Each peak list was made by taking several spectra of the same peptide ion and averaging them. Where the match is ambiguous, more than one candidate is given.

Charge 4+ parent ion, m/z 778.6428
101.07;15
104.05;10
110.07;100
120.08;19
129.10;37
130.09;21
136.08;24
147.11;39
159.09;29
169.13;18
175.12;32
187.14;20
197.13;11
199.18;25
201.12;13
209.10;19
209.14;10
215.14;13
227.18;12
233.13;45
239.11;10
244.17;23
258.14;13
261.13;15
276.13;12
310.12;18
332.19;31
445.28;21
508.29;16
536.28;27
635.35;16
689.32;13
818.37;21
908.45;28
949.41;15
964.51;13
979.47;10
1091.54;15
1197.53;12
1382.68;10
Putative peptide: ILGDHVTLDAGTGAVHTAPGHGPDDYVIGQK
Conf.: high
Mods: none | Theoretical neutral mass: 3110.5421 Da | Share of listed intensity explained: 61% | Bonds covered: 9 of 30 | Protein: Isoleucine--tRNA ligase (ileS, P00956) | Protein positions: 318-348 | Organism: Escherichia coli
Identified fragments:
101.07	imm(Q)
110.07	imm(H)
129.10	y1-H2O
130.09	y1-NH3
136.08	imm(Y)
147.11	y1
187.14	int(TL-CO)
197.13	int(TL-H2O)
199.18	a2
201.12	int(VT)
215.14	int(TL)
227.18	b2
239.11	int(HT)
258.14	y2-NH3
310.12	int(GDH)
332.19	y3
445.28	y4
508.29	a5
536.28	b5
635.35	b6
964.51	b9
1091.54	y10
1382.68	y13

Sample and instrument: The biological material was derived from Escherichia coli. Ion dissociation was performed by HCD.